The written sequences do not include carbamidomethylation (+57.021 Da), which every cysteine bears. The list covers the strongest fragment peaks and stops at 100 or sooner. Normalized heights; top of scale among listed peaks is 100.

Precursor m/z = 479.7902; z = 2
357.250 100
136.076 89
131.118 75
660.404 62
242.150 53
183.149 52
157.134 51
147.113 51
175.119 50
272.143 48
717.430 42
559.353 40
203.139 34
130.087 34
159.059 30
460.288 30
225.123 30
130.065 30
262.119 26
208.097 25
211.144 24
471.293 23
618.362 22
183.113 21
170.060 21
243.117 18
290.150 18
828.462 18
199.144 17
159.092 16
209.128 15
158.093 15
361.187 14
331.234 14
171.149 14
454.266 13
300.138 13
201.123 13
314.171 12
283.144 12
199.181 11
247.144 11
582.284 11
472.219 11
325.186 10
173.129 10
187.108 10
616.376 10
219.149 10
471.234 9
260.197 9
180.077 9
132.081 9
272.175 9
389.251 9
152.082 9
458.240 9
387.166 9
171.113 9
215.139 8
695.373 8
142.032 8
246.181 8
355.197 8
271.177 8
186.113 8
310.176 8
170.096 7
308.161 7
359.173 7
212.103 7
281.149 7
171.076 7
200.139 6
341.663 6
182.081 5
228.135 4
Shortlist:
  LQVFNPIK | 99%
Mods: none | Molecular formula: C46H75N11O11 | Theoretical neutral mass: 957.5648 Da | Precursor error: +1.1 ppm | Share of listed intensity explained: 27% | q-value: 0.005 | Protein: Ceruloplasmin (CP, F6PQ46) | Location: 903-910 | Specificity: one end was not made by the enzyme | Stretches of unproven order: L1-Q2
Fragment matches:
130.087 y1-NH3
147.113 y1
225.123 b2-NH3
242.150 b2
260.197 y2
325.186 int(NPI)
357.250 y3
359.173 int(FNP)
361.187 int(VFN)
454.266 y4-NH3
458.240 int(VFNP)
471.293 y4
618.362 y5
717.430 y6
828.462 y7-NH3

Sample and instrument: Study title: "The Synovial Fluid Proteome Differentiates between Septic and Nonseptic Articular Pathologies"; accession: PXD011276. The biological source of the sample is Equus caballus. Sample details: material: synovial fluid; health: osteochondrosis; extract: ProteoMiner low-abundance protein enrichment, on-bead tryptic digest. Digestion was done with trypsin. Acquired on Q Exactive.